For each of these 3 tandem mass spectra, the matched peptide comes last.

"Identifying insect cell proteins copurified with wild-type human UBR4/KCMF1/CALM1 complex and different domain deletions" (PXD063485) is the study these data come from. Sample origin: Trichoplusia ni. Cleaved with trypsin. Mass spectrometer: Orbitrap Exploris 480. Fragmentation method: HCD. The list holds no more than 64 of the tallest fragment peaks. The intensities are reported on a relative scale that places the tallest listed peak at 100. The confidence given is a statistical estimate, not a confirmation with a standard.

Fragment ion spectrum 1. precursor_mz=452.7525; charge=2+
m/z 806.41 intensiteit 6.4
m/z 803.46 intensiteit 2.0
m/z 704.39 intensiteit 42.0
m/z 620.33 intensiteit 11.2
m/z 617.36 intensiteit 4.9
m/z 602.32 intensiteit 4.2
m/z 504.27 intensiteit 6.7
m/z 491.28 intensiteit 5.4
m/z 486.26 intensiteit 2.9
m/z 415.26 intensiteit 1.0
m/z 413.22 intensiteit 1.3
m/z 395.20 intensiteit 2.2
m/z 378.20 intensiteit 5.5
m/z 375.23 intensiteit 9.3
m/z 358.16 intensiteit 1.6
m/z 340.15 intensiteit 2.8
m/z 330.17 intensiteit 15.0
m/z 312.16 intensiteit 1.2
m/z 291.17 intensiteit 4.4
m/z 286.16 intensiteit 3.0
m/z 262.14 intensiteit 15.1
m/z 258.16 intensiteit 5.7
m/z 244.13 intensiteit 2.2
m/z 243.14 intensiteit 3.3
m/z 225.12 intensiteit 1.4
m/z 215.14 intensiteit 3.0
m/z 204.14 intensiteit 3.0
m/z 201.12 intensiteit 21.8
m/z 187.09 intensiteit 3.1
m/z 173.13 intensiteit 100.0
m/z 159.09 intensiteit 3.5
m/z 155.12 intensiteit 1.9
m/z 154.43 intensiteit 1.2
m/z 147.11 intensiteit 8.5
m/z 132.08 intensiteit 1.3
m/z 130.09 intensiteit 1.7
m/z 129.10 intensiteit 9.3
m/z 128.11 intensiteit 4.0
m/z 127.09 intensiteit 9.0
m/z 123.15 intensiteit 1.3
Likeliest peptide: TVSLEIDK
How sure: high
Bond coverage: 7 of 7
Residues whose order the peaks leave open: none
Explained peaks:
m/z 806.41 intensiteit 6.4 none
m/z 803.46 intensiteit 2.0 y7
m/z 704.39 intensiteit 42.0 y6
m/z 620.33 intensiteit 11.2 none
m/z 617.36 intensiteit 4.9 y5
m/z 602.32 intensiteit 4.2 none
m/z 504.27 intensiteit 6.7 y4
m/z 491.28 intensiteit 5.4 none
m/z 486.26 intensiteit 2.9 y4-H2O
m/z 415.26 intensiteit 1.0 none
m/z 413.22 intensiteit 1.3 none
m/z 395.20 intensiteit 2.2 none
m/z 378.20 intensiteit 5.5 none
m/z 375.23 intensiteit 9.3 y3
m/z 358.16 intensiteit 1.6 int EID
m/z 340.15 intensiteit 2.8 int EID-H2O
m/z 330.17 intensiteit 15.0 int SLE
m/z 312.16 intensiteit 1.2 int SLE-H2O
m/z 291.17 intensiteit 4.4 none
m/z 286.16 intensiteit 3.0 none
m/z 262.14 intensiteit 15.1 y2
m/z 258.16 intensiteit 5.7 none
m/z 244.13 intensiteit 2.2 y2-H2O
m/z 243.14 intensiteit 3.3 int LE
m/z 225.12 intensiteit 1.4 int LE-H2O
m/z 215.14 intensiteit 3.0 int LE-CO
m/z 204.14 intensiteit 3.0 none
m/z 201.12 intensiteit 21.8 b2
m/z 187.09 intensiteit 3.1 none
m/z 173.13 intensiteit 100.0 a2
m/z 159.09 intensiteit 3.5 none
m/z 155.12 intensiteit 1.9 none
m/z 154.43 intensiteit 1.2 none
m/z 147.11 intensiteit 8.5 y1
m/z 132.08 intensiteit 1.3 none
m/z 130.09 intensiteit 1.7 y1-NH3
m/z 129.10 intensiteit 9.3 y1-H2O
m/z 128.11 intensiteit 4.0 none
m/z 127.09 intensiteit 9.0 none
m/z 123.15 intensiteit 1.3 none

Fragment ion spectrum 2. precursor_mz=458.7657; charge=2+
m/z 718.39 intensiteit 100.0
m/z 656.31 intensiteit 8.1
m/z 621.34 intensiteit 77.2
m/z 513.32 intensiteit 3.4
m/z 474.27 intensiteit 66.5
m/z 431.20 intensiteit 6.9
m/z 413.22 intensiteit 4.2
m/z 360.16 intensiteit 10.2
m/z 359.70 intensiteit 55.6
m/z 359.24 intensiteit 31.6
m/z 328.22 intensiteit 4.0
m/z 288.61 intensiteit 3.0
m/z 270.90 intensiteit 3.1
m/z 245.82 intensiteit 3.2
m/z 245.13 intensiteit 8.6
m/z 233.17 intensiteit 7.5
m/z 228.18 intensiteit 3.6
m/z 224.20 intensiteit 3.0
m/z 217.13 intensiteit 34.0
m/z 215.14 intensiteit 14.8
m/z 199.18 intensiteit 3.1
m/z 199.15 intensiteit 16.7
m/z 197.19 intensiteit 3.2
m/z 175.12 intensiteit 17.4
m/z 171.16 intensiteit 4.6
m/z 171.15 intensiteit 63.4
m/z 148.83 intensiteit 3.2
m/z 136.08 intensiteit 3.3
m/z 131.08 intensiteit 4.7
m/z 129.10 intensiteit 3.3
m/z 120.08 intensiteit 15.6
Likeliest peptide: VVPFDALR
How sure: high
Bond coverage: 5 of 7
Residues whose order the peaks leave open: A6-L7
Explained peaks:
m/z 718.39 intensiteit 100.0 y6
m/z 656.31 intensiteit 8.1 none
m/z 621.34 intensiteit 77.2 y5
m/z 513.32 intensiteit 3.4 none
m/z 474.27 intensiteit 66.5 y4
m/z 431.20 intensiteit 6.9 int PFDA
m/z 413.22 intensiteit 4.2 none
m/z 360.16 intensiteit 10.2 int PFD
m/z 359.70 intensiteit 55.6 y6 2+
m/z 359.24 intensiteit 31.6 y3
m/z 328.22 intensiteit 4.0 none
m/z 288.61 intensiteit 3.0 none
m/z 270.90 intensiteit 3.1 none
m/z 245.82 intensiteit 3.2 none
m/z 245.13 intensiteit 8.6 int PF
m/z 233.17 intensiteit 7.5 none
m/z 228.18 intensiteit 3.6 none
m/z 224.20 intensiteit 3.0 none
m/z 217.13 intensiteit 34.0 int PF-CO
m/z 215.14 intensiteit 14.8 none
m/z 199.18 intensiteit 3.1 none
m/z 199.15 intensiteit 16.7 b2
m/z 197.19 intensiteit 3.2 none
m/z 175.12 intensiteit 17.4 y1
m/z 171.16 intensiteit 4.6 none
m/z 171.15 intensiteit 63.4 a2
m/z 148.83 intensiteit 3.2 none
m/z 136.08 intensiteit 3.3 none
m/z 131.08 intensiteit 4.7 none
m/z 129.10 intensiteit 3.3 none
m/z 120.08 intensiteit 15.6 imm F

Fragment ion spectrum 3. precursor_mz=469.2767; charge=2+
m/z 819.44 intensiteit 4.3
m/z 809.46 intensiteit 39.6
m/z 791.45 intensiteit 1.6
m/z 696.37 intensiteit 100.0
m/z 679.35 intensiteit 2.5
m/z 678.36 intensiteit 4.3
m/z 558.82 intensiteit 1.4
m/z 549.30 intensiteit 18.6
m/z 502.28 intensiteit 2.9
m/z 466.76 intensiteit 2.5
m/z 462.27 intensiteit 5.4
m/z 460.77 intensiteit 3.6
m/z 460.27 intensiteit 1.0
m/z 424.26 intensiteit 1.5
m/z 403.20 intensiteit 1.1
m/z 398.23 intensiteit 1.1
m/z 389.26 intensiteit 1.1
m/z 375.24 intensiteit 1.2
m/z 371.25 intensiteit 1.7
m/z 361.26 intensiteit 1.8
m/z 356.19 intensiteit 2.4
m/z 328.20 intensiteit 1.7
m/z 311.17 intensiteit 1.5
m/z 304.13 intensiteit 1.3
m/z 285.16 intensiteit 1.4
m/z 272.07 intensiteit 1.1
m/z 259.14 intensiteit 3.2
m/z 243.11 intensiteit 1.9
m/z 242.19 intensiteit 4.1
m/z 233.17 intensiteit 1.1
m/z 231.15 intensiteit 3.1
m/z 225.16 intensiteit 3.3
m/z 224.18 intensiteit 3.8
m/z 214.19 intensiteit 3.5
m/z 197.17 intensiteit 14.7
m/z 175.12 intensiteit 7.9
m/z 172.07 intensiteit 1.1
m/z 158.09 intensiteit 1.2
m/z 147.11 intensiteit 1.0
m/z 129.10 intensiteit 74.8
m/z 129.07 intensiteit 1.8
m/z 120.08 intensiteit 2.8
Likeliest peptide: KIFSSVTR
How sure: high
Bond coverage: 6 of 7
Residues whose order the peaks leave open: V6-T7
Explained peaks:
m/z 819.44 intensiteit 4.3 none
m/z 809.46 intensiteit 39.6 y7
m/z 791.45 intensiteit 1.6 y7-H2O
m/z 696.37 intensiteit 100.0 y6
m/z 679.35 intensiteit 2.5 y6-NH3
m/z 678.36 intensiteit 4.3 y6-H2O
m/z 558.82 intensiteit 1.4 none
m/z 549.30 intensiteit 18.6 y5
m/z 502.28 intensiteit 2.9 none
m/z 466.76 intensiteit 2.5 none
m/z 462.27 intensiteit 5.4 y4
m/z 460.77 intensiteit 3.6 precursor-NH3 2+
m/z 460.27 intensiteit 1.0 precursor-H2O 2+
m/z 424.26 intensiteit 1.5 none
m/z 403.20 intensiteit 1.1 none
m/z 398.23 intensiteit 1.1 none
m/z 389.26 intensiteit 1.1 b3
m/z 375.24 intensiteit 1.2 y3
m/z 371.25 intensiteit 1.7 b3-H2O
m/z 361.26 intensiteit 1.8 a3
m/z 356.19 intensiteit 2.4 none
m/z 328.20 intensiteit 1.7 none
m/z 311.17 intensiteit 1.5 none
m/z 304.13 intensiteit 1.3 none
m/z 285.16 intensiteit 1.4 none
m/z 272.07 intensiteit 1.1 none
m/z 259.14 intensiteit 3.2 y2-NH3
m/z 243.11 intensiteit 1.9 none
m/z 242.19 intensiteit 4.1 b2
m/z 233.17 intensiteit 1.1 none
m/z 231.15 intensiteit 3.1 none
m/z 225.16 intensiteit 3.3 b2-NH3
m/z 224.18 intensiteit 3.8 b2-H2O
m/z 214.19 intensiteit 3.5 a2
m/z 197.17 intensiteit 14.7 none
m/z 175.12 intensiteit 7.9 y1
m/z 172.07 intensiteit 1.1 none
m/z 158.09 intensiteit 1.2 y1-NH3
m/z 147.11 intensiteit 1.0 none
m/z 129.10 intensiteit 74.8 none
m/z 129.07 intensiteit 1.8 none
m/z 120.08 intensiteit 2.8 imm F